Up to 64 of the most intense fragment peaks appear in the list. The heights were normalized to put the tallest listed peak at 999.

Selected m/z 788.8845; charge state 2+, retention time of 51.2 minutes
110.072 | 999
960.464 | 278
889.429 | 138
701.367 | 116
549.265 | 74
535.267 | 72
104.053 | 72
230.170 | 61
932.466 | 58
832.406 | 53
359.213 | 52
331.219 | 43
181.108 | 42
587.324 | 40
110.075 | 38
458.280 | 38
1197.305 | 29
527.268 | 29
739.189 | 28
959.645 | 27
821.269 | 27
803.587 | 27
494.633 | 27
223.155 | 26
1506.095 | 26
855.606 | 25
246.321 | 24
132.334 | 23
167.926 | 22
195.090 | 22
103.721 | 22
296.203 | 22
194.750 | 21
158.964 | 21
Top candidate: [TMT6plex]-EVENMGAHLNAY [0.99]
Modified residues: a TMT 6/10/11-plex tag on the N-terminus; Formula: C65[13C]4H106N17[15N]O22S; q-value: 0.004; Protein: Cytochrome b-c1 complex subunit 1, mitochondrial (UQCRC1, A0A5F9DIE5); Location: 112-123; Protein's organism: Oryctolagus cuniculus; Measured neutral mass: 1575.754 Da; Cleavage: one end was not made by the enzyme; Residues whose order the peaks leave open: L9-Y12
Fragment annotation: Imm-M 104.053, Imm-H 110.072, whole tag 230.170, a_1 331.219, b_1 359.213, b_2 458.280, b_8++ 549.265, b_3 587.324, b_4 701.367, b_5 832.406, b_6 889.429, a_7 932.466, b_7 960.464

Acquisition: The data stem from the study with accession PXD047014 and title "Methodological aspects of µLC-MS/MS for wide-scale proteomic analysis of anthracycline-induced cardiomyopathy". The origin of the sample is Oryctolagus cuniculus. Sample conditions: strain: New Zealand White; material: left ventricular myocardium; tmt channels: daunorubicin-treated and saline control, 3 animals each. Enzymatic digestion was performed using trypsin. Instrument: Q Exactive; fragmentation: HCD.